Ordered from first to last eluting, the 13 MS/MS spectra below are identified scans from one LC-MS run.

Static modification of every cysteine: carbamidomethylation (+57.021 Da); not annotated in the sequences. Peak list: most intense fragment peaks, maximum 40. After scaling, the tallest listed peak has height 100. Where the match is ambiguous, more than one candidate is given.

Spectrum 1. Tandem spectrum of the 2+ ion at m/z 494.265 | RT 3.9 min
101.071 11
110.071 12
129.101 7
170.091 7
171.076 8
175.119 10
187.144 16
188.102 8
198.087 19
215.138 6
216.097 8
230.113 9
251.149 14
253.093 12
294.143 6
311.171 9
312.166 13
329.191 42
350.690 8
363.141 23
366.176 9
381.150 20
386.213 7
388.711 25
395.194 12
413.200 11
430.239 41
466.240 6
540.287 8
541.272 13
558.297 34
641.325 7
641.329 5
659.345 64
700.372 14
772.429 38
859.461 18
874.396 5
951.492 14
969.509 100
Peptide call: QSLTQTPGR
Confidence in the match: very strong
Explained peaks:
175.12 y1
329.19 y3
430.24 y4
772.43 y7
859.46 y8
216.10 b2
312.17 y3-NH3
641.33 y6-H2O
198.09 b2-H2O
311.17 b3-H2O
413.20 b4-NH3
641.33 b6-H2O
101.07 a1
188.10 a2
187.14 LT-CO internal
215.14 LT internal
230.11 TQ internal

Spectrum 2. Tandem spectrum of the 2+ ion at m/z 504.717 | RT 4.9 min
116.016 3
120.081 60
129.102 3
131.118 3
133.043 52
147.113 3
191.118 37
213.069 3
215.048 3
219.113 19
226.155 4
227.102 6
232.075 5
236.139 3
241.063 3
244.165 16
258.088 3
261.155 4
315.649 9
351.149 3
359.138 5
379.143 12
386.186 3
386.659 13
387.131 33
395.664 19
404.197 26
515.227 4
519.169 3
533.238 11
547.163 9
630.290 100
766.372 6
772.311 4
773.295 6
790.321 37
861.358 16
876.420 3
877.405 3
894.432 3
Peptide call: FACPECPK
Confidence in the match: very strong
Explained peaks:
147.11 y1
244.17 y2
404.20 y3
533.24 y4
630.29 y5
315.65 y5++
790.32 y6
395.66 y6++
861.36 y7
219.11 b2
379.14 b3
129.10 y1-H2O
226.16 y2-H2O
386.19 y3-H2O
515.23 y4-H2O
772.31 y6-H2O
773.30 y6-NH3
386.66 y6-H2O++
191.12 a2
351.15 a3
227.10 PE internal
232.08 AC internal
258.09 CP internal
387.13 CPE internal
547.16 CPEC internal
120.08 immonium F
133.04 immonium C(cam)

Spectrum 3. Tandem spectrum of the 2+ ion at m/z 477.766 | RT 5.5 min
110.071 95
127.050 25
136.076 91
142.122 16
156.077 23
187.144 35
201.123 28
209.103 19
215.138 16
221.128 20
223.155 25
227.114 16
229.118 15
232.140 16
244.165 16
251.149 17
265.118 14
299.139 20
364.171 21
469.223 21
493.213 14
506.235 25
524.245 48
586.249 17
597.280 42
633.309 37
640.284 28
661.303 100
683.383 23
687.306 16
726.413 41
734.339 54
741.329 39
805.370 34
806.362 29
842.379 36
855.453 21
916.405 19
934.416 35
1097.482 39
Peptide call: VEANSPLPK
Confidence in the match: strong
Explained peaks:
244.17 y2
726.41 y7
855.45 y8
229.12 b2
201.12 a2

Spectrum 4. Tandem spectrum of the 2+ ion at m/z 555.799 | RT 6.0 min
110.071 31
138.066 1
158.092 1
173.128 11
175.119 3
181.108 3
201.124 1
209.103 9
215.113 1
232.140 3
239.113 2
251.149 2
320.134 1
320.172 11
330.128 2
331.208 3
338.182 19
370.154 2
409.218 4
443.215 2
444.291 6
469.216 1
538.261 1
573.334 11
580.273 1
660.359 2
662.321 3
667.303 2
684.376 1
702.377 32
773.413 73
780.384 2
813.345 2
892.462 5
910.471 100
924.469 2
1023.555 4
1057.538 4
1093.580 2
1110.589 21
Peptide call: SLHAEELVGR
Confidence in the match: very strong
Explained peaks:
175.12 y1
232.14 y2
331.21 y3
444.29 y4
573.33 y5
702.38 y6
773.41 y7
910.47 y8
1023.56 y9
201.12 b2
338.18 b3
409.22 b4
538.26 b5
667.30 b6
780.38 b7
158.09 y1-NH3
215.11 y2-NH3
892.46 y8-H2O
320.17 b3-H2O
173.13 a2
1110.59 precursor
181.11 HA-CO internal
209.10 HA internal
251.15 LH internal
330.13 AEE internal
443.22 AEEL internal
110.07 immonium H

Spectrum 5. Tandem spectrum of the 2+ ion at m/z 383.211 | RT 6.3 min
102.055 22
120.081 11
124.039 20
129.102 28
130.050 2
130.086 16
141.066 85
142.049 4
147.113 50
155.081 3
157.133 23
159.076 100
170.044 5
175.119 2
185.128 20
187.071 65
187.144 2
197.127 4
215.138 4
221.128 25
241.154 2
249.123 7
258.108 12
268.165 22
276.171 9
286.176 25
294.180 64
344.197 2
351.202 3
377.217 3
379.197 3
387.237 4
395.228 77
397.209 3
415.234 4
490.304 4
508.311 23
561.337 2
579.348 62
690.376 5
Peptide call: GEAITFK
Confidence in the match: very strong
Explained peaks:
147.11 y1
294.18 y2
395.23 y3
508.31 y4
579.35 y5
187.07 b2
258.11 b3
129.10 y1-H2O
130.09 y1-NH3
276.17 y2-H2O
377.22 y3-H2O
490.30 y4-H2O
561.34 y5-H2O
690.38 y6-H2O
159.08 a2
157.13 AI-CO internal
185.13 AI internal
187.14 IT-CO internal
197.13 IT-H2O internal
215.14 IT internal
221.13 TF-CO internal
249.12 TF internal
268.17 AIT-H2O internal
286.18 AIT internal
102.06 immonium E
120.08 immonium F

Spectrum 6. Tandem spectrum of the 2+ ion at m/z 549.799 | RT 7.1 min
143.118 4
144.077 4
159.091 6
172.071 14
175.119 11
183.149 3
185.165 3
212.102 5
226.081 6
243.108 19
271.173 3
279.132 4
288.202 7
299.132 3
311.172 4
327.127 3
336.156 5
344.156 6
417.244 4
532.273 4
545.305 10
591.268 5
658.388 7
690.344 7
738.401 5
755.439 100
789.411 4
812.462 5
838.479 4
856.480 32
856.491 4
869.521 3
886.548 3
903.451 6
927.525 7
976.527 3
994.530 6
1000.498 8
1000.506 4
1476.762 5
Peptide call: NGATPIQELR
Confidence in the match: very strong
Explained peaks:
175.12 y1
288.20 y2
417.24 y3
545.31 y4
658.39 y5
755.44 y6
856.49 y7
927.53 y8
172.07 b2
243.11 b3
344.16 b4
271.17 y2-NH3
838.48 y7-H2O
226.08 b3-NH3
327.13 b4-NH3
144.08 a2

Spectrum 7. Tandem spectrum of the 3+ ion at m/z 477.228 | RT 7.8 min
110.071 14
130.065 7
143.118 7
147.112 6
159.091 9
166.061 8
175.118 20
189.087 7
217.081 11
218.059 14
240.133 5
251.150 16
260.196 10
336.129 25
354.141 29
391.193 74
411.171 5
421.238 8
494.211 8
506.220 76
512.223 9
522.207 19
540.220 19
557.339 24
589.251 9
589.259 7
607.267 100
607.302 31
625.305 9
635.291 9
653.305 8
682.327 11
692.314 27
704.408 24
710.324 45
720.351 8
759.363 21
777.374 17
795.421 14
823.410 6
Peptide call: ESHWIGLTDSER
Confidence in the match: very strong
Explained peaks:
175.12 y1
391.19 y3
506.22 y4
607.27 y5
720.35 y6
777.37 y7
607.30 y10++
217.08 b2
354.14 b3
540.22 b4
653.31 b5
710.32 b6
823.41 b7
589.26 y5-H2O
759.36 y7-H2O
336.13 b3-H2O
522.21 b4-H2O
635.29 b5-H2O
692.31 b6-H2O
189.09 a2
512.22 a4
625.31 a5
682.33 a6
110.07 immonium H
159.09 immonium W

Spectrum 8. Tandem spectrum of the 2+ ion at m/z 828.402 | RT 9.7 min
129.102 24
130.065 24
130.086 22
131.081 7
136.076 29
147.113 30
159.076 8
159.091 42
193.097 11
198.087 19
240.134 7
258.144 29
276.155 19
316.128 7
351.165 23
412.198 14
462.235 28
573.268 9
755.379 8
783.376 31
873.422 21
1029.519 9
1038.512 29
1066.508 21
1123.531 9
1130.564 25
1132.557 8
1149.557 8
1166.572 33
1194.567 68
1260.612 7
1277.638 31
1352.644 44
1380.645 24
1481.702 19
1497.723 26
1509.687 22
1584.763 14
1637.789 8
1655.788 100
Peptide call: ASGYFTRPWQWEK
Confidence in the match: very strong
Explained peaks:
147.11 y1
276.16 y2
462.24 y3
873.42 y6
1029.52 y7
1130.56 y8
1277.64 y9
1497.72 y11
1584.76 y12
159.08 b2
783.38 b7
1066.51 b9
1194.57 b10
1380.65 b11
1509.69 b12
129.10 y1-H2O
130.09 y1-NH3
258.14 y2-H2O
573.27 y4-NH3
1260.61 y9-NH3
198.09 b3-H2O
131.08 a2
755.38 a7
1038.51 a9
1166.57 a10
1352.64 a11
1481.70 a12
1655.79 precursor
316.13 WE internal
412.20 PWQ internal
136.08 immonium Y
159.09 immonium W

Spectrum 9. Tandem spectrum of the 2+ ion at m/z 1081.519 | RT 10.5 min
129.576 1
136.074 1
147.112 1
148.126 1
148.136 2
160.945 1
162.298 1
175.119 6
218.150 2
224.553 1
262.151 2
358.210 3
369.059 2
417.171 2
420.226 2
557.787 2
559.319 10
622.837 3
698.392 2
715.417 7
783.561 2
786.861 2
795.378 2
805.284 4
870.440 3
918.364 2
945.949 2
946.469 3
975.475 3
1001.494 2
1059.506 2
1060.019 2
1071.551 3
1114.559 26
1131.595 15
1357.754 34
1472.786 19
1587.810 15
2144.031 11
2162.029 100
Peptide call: AAETSDDDLIPFGDRPTVSR
Confidence in the match: very strong
Explained peaks:
175.12 y1
262.15 y2
559.32 y5
715.42 y6
1131.60 y10
622.84 y11++
1357.75 y12
1472.79 y13
1587.81 y14
945.95 y17++
805.28 b8
918.36 b9
698.39 y6-NH3
870.44 y8-NH3
1114.56 y10-NH3
557.79 y10-NH3++
2162.03 precursor
358.21 IPF internal

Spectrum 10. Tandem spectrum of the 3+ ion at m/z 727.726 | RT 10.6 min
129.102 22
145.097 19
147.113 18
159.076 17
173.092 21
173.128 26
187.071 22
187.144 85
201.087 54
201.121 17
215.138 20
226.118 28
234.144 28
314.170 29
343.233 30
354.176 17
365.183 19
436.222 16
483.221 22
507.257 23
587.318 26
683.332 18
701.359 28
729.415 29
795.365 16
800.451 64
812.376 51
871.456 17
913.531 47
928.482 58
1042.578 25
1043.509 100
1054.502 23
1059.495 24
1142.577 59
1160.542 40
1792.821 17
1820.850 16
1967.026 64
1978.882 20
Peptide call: TLPQQESLEIELAEEKPVK
Confidence in the match: strong
Explained peaks:
147.11 y1
343.23 y3
729.42 y6
800.45 y7
913.53 y8
1042.58 y9
871.46 y15++
1967.03 y17
215.14 b2
129.10 y1-H2O
187.14 a2
314.17 ELA internal
354.18 PQQ internal
483.22 PQQE internal
683.33 PQQESL internal

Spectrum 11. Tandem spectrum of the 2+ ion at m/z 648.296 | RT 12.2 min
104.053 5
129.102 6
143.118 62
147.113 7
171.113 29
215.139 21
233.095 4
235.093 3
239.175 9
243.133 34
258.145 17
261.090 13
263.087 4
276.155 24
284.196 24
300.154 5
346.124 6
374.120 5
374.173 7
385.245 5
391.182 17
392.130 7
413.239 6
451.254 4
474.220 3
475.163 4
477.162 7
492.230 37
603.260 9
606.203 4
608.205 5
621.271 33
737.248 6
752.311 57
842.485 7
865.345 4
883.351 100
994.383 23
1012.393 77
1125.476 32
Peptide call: GLLEMMETDEK
Confidence in the match: very strong
Explained peaks:
147.11 y1
276.16 y2
391.18 y3
492.23 y4
621.27 y5
752.31 y6
883.35 y7
1012.39 y8
1125.48 y9
171.11 b2
284.20 b3
413.24 b4
129.10 y1-H2O
258.15 y2-H2O
474.22 y4-H2O
603.26 y5-H2O
865.35 y7-H2O
994.38 y8-H2O
143.12 a2
385.25 a4
215.14 LE-CO internal
233.10 EM-CO internal
235.09 MM-CO internal
243.13 LE internal
261.09 EM internal
263.09 MM internal
346.12 ETD internal
374.12 EMM-H2O internal
374.17 LEM internal
392.13 EMM internal
475.16 ETDE internal
477.16 METD internal
104.05 immonium M

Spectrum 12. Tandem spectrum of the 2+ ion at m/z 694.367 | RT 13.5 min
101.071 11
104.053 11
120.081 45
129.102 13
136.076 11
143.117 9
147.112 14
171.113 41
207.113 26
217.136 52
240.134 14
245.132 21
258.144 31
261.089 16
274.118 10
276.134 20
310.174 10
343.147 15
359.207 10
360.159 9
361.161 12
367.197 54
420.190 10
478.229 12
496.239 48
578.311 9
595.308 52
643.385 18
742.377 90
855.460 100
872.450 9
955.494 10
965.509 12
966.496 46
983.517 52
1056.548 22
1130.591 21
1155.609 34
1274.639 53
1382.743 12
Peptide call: IGSFQLFVEGYK
Confidence in the match: very strong
Explained peaks:
147.11 y1
310.17 y2
367.20 y3
496.24 y4
595.31 y5
742.38 y6
855.46 y7
983.52 y8
1130.59 y9
1274.64 y11
171.11 b2
258.14 b3
129.10 y1-H2O
478.23 y4-H2O
965.51 y8-H2O
966.50 y8-NH3
240.13 b3-H2O
143.12 a2
276.13 FQ internal
420.19 GSFQ internal
101.07 immonium Q
120.08 immonium F
136.08 immonium Y

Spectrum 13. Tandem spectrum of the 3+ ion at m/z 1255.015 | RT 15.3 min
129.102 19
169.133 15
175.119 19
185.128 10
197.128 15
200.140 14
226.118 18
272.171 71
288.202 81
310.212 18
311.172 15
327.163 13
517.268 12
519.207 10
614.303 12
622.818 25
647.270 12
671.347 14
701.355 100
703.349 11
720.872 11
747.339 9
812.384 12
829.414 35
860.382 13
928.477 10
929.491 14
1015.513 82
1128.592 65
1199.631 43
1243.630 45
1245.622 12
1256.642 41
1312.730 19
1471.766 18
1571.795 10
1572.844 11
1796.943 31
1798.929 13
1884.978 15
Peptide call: IAAKPYEEQVNPVLLTLSPQTGTLALSVQPSGGDIR
Confidence in the match: strong
Explained peaks:
175.12 y1
288.20 y2
517.27 y5
701.36 y7
829.41 y8
928.48 y9
1015.51 y10
1128.59 y11
1199.63 y12
1312.73 y13
1796.94 y18
185.13 b2
1243.63 b11
812.38 y8-NH3
169.13 PV-CO internal
197.13 PV internal
200.14 AK internal
226.12 PQ internal
310.21 PVL internal
311.17 VNP internal
327.16 PQT internal
519.21 PYEE internal

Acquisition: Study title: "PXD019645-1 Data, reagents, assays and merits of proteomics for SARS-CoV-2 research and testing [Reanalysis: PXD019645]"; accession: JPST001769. Digested with trypsin. Recorded on Orbitrap Fusion Lumos.